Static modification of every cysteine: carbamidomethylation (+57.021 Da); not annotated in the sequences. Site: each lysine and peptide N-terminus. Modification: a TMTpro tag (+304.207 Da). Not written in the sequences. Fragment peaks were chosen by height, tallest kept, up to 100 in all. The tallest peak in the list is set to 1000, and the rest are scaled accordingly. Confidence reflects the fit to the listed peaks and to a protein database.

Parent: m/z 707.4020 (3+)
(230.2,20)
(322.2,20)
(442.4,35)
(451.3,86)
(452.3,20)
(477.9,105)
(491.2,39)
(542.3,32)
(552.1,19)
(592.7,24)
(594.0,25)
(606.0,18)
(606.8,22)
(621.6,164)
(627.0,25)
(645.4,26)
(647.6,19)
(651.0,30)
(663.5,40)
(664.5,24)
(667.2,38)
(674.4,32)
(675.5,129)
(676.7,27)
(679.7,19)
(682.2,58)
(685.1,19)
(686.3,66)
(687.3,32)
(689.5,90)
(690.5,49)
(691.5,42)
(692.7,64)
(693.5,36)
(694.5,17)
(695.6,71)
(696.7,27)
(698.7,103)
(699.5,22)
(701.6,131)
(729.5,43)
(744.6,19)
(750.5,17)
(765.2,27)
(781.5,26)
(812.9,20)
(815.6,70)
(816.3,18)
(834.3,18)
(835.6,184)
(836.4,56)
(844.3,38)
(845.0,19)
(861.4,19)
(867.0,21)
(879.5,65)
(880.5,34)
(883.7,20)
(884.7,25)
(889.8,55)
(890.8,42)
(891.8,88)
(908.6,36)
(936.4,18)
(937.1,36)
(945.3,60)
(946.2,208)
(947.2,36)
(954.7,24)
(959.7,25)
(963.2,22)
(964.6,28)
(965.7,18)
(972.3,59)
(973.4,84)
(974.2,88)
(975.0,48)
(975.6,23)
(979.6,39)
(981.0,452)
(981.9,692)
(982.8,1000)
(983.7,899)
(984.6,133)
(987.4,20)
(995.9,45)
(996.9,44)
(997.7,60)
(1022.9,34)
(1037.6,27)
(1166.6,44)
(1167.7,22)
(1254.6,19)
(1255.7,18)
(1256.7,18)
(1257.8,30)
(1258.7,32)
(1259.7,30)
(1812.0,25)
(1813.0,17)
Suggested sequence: GETASEGTEAKK
Confidence: highly likely
Formula: C72[13C]21H157N17[15N]6O31
Error: -4.7 ppm
Share of listed intensity explained: 17%
Cleavages seen: 8 of 11
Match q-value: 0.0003
Order not shown by the fragments: G1-E2, S5-E6, G7-T8
What each peak is: 442.4: y2^2 | 451.3: y1 | 452.3: y1 M+1 | 477.9: y3^2 | 491.2: b2 | 542.3: y4^2 | 621.6: y6^2 | 645.4: b4-18 | 663.5: b4 | 701.6: parent-18^3 | 729.5: y8^2 | 765.2: y9^2 | 815.6: y10^2 | 835.6: b11^2 | 879.5: b6 | 880.5: b6 M+1 | 954.7: y3 | 1037.6: b8 | 1166.6: b9 | 1167.7: b9 M+1

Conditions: Sample origin: Homo sapiens. Conditions of this sample: strain: HEK293A; material: cells; extract: streptavidin pulldown of biotinylated proteins; multiplexed conditions: Galphaq(Q209L)-TurboID, Galphaq(wild type)-TurboID, TurboID-CaaX control. Protein digestion was performed with trypsin. Measured on Orbitrap Fusion (CID). Low-resolution MS/MS; allow 0.5 m/z on fragment masses.